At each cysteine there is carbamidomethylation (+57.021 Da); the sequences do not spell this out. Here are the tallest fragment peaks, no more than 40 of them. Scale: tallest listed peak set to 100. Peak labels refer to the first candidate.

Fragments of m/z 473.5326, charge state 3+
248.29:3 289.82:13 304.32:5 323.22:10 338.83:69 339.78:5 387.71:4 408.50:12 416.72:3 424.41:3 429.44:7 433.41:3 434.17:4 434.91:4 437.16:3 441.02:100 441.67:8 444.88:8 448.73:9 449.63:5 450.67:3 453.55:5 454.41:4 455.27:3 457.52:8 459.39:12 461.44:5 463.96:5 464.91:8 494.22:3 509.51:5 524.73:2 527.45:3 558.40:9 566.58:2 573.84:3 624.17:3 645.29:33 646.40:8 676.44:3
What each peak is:
- 645.29: y5
- 323.22: y5(2+)
- 558.40: b8(2+)
- 248.29: b4-H3PO4(2+)
- 338.83: b5-H3PO4(2+)
- 444.88: b7-H3PO4(2+)
- 509.51: b8-H3PO4(2+)
- 573.84: b9-H3PO4(2+)
- 441.02: parent-H3PO4(3+)
- 646.40: y5 13C
Interpretation: RRS[Phospho]LT[Phospho]PDEER (confident)
Molecular formula: C50H89N19O25P2 | Error: +0.5 ppm | Intensity explained: 61% | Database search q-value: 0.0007 | Neutral mass: 1417.576 Da | Residues whose order the peaks leave open: R1-T5, P6-E8, E9-R10

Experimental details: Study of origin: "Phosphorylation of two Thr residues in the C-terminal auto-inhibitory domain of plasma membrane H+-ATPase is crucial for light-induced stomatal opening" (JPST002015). The origin of the sample is Arabidopsis thaliana. Sample details: material: guard cell protoplasts; extract: phosphopeptides (HAMMOC enrichment). Enzyme used for proteolysis: trypsin. Mass spectrometer used: LTQ Orbitrap. Fragments were measured at unit resolution, so match them within 0.5 m/z.